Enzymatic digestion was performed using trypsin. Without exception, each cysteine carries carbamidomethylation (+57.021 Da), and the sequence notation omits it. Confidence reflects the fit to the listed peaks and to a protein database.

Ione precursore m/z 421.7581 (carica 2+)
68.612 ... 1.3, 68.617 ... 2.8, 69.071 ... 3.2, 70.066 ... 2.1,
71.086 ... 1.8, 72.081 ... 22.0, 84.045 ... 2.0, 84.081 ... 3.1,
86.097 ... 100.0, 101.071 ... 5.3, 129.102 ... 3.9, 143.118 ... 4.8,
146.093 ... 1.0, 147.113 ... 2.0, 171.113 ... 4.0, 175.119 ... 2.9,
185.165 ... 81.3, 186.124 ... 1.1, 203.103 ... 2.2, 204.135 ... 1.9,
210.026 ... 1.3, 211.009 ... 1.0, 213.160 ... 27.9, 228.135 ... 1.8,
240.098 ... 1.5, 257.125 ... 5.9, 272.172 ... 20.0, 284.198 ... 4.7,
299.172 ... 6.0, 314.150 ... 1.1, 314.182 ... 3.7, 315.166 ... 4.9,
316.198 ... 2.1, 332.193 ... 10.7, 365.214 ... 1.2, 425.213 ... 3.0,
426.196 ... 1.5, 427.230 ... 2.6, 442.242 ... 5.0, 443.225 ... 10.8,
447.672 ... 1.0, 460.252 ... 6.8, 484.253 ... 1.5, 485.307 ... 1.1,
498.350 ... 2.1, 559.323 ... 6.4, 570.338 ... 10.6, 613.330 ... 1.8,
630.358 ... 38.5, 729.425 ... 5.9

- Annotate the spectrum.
  y1 +K = 147.113; y2 +G = 204.135; y3 +Q = 332.193; y4 +Q = 460.252; y5 +V = 559.323; y6 +A = 630.358; y7 +V = 729.425; y7++ = 365.214; b2 +IV = 213.160; b3 +A = 284.198; y1-H2O = 129.102; y2-H2O = 186.124; y3-H2O = 314.182; y3-NH3 = 315.166; y4-H2O = 442.242; y4-NH3 = 443.225; y6-NH3 = 613.330; a2 = 185.165; internal VA-CO = 143.118; internal VA = 171.113; internal VQ = 228.135; internal QQ = 257.125; internal AVQ = 299.172; internal AVQQ = 427.230; imm(V) = 72.081; imm(Q-NH3) = 84.045; imm(K-NH3) = 84.081; imm(L/I) = 86.097; imm(Q) = 101.071

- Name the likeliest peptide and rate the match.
  - IVAVQQGK - 99%

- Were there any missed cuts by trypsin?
  Missed cleavages: none.

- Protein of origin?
  Pyridoxal 5'-phosphate synthase subunit PdxT (pdxT, Q99W83), residues 151 to 158.

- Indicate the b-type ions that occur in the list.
  b2 and b3.

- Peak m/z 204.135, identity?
  The peak at m/z 204.135 belongs to y2, i.e. the last 2 residues (GK), charge 1+.